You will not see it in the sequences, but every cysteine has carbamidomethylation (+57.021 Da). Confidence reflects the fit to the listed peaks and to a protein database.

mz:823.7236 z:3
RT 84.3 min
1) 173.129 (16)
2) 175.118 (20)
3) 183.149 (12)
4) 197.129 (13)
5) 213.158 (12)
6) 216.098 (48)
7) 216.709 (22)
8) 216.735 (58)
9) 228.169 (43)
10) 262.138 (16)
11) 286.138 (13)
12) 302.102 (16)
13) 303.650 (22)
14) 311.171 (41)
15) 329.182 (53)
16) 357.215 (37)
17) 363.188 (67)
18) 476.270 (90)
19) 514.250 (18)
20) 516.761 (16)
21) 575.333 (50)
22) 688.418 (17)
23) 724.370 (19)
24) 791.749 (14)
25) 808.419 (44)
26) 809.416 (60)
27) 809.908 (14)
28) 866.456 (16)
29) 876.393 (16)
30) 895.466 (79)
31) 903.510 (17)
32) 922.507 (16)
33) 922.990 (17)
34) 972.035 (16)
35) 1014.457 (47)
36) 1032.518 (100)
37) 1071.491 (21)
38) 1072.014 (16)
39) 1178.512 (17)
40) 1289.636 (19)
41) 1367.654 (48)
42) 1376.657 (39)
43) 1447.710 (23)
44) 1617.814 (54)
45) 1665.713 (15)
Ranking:
#1 LSQLFESCHDFSDSQLVLTDK	99%
Chemical formula: C107H165N27O38S; Theoretical neutral mass: 2468.1530 Da; Precursor mass error: -1.6 ppm; Cleavages seen: 10 of 20; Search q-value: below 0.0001; Taxon: Streptococcus mutans; Observed mass: 2468.149 Da; Residues whose order the peaks leave open: L1-Q3, F5-E6, S7-H9, D10-D13, S14-Q15, D20-K21
Peak annotations: [(173.129, "a2"), (262.138, "y2"), (311.171, "b3-H2O"), (329.182, "b3"), (363.188, "y3"), (476.270, "y4"), (575.333, "y5"), (688.418, "y6"), (876.393, "y15++"), (903.510, "y8"), (1014.457, "y17++"), (1367.654, "y12")]

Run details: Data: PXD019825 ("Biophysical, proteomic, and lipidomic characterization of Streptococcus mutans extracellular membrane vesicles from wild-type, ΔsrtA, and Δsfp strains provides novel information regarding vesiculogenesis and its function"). Derived from Streptococcus mutans serotype C. Recorded for this sample: material: cytoplasmic membrane; medium: Terleckyj defined medium; genotype: srtA deletion. Cleavage enzyme: trypsin. Data were collected on Q Exactive HF.